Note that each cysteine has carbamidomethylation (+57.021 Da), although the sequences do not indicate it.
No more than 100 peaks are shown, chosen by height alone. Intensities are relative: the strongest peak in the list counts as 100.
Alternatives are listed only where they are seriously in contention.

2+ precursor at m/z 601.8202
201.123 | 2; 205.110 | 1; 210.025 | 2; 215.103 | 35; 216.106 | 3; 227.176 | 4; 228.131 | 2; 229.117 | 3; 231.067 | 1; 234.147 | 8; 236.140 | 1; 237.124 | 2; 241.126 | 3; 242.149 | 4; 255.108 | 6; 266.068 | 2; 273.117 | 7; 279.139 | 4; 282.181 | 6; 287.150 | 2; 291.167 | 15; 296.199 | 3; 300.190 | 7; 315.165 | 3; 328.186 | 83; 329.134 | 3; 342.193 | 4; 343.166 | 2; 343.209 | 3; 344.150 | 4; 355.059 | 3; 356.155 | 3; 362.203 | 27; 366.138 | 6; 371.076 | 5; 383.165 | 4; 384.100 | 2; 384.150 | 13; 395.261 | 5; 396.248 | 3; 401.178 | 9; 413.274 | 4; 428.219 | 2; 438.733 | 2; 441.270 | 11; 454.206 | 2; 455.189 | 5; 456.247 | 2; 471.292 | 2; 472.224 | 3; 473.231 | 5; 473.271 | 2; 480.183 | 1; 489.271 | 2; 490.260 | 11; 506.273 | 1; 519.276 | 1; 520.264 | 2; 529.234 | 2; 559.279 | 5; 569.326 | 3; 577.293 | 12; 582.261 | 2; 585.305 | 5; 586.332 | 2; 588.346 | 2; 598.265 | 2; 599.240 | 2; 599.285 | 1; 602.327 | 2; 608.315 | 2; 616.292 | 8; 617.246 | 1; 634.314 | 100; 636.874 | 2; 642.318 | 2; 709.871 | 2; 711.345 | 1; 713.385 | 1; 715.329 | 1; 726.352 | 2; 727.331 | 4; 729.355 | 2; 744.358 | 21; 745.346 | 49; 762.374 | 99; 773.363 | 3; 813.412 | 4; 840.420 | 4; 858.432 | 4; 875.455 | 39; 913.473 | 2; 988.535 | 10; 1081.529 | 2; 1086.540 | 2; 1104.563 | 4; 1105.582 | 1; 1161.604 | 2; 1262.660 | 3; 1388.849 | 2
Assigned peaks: y2 +SK at 234.147 | y3 +G at 291.167 | y4 +A at 362.203 | y5 +Q at 490.260 | y6 +S at 577.293 | y7 +G at 634.314 | y8 +Q at 762.374 | y9 +L at 875.455 | y10 +L at 988.535 | b2 +VD at 215.103 | b3 +L at 328.186 | b4 +L at 441.270 | b5 +Q at 569.326 | b7 +GS at 713.385 | y5-17 at 473.231 | y6-18 at 559.279 | y8-18 at 744.358 | y8-17 at 745.346 | y9-17 at 858.432 | y11-17 at 1086.540 | a3 at 300.190 | a4 at 413.274 | int(DL-28) at 201.123 | int(LL) at 227.176 | int(DL) at 229.117 | int(LQ) at 242.149 | int(QGS-18) at 255.108 | int(QGS) at 273.117 | int(QGSQ) at 401.178 | b2 isotope at 216.106
ID: VDLLQGSQAGSK
P(correct): 0.99
Modifications: none
Elemental formula: C50H87N15O19
Theoretical neutral mass: 1201.6303 Da
Precursor error: -3.7 ppm
Intensity explained: 75%
Bond coverage: 9 of 11
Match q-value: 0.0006
Measured neutral mass: 1201.626 Da

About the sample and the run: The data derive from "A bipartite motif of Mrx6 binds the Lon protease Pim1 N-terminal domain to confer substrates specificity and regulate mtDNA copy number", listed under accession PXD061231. The sample analysed here came from Saccharomyces cerevisiae. The proteins were cleaved with trypsin. The spectra were recorded on impact II. The peak lists were processed by MaxQuant, which moves fragments of known charge to their 1+ m/z.